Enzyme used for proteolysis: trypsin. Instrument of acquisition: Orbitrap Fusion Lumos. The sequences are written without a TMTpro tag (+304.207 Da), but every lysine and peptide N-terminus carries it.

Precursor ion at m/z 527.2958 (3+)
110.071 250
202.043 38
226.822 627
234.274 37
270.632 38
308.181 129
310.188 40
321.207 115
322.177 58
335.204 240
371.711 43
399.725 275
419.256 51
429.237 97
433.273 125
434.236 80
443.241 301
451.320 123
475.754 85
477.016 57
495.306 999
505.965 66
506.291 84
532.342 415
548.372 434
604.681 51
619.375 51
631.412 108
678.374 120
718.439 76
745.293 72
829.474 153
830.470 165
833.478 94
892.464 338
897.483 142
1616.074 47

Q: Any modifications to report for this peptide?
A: Yes, it is modified: oxidation on M6.

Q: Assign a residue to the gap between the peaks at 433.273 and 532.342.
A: The spacing comes out at 99.069. That corresponds to valine (V), residue mass 99.068.

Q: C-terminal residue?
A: That is lysine (K).

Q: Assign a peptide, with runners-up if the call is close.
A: QVHESM[Oxidation]PK
Conf.: 99%
Other contenders: none close

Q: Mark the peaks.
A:
110.071 imm H
335.204 b3 2+
399.725 b4 2+
433.273 b1
434.236 b5-H2O 2+
443.241 b5 2+
451.320 y1
505.965 parent-CH4SO 3+
532.342 b2
548.372 y2
631.412 y3-CH4SO
718.439 y4-CH4SO

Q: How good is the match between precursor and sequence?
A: We calculate m/z 527.2968, so the error is -1.9 ppm.